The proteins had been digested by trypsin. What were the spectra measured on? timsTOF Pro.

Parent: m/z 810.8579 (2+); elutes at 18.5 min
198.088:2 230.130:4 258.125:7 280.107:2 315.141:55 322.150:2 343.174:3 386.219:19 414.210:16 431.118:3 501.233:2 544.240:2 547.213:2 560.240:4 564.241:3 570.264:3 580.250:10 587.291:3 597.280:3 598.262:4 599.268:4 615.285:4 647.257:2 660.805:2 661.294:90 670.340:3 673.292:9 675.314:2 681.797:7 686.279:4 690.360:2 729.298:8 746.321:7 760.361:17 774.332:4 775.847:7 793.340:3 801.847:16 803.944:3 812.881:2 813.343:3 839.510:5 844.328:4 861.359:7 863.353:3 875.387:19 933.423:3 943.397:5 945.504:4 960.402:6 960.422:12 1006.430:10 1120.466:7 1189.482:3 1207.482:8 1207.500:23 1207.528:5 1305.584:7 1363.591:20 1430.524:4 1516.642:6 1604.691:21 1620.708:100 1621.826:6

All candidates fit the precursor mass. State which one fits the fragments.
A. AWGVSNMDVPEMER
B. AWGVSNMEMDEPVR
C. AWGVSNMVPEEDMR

A: AWGVSNMDVPEMER. The b and y ions that match come to 15 for A, 10 for B and 10 for C.

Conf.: high
What each peak is: 1620.708 [precursor] | 661.294 [y5] | 315.141 [b3] | 1207.500 [y10] | 1363.591 [y12] | 386.219 [a4] | 875.387 [y7] | 760.361 [y6] | 801.847 [precursor-H2O²⁺] | 414.210 [b4] | 960.422 [b9] | 1006.430 [y8] | 673.292 [y12-H2O²⁺] | 729.298 [b7-NH3] | 1120.466 [y9] | 746.321 [b7] | 861.359 [b8] | 258.125 [b2] | 943.397 [b9-NH3] | 598.262 [b6-NH3] | 615.285 [b6] | 230.130 [a2] | 844.328 [b8-NH3] | 564.241 [y4] | 587.291 [a6] | 597.280 [b6-H2O] | 343.174 [internal WGV] | 1189.482 [y10-H2O] | 501.233 [b5] | 547.213 [y4-NH3]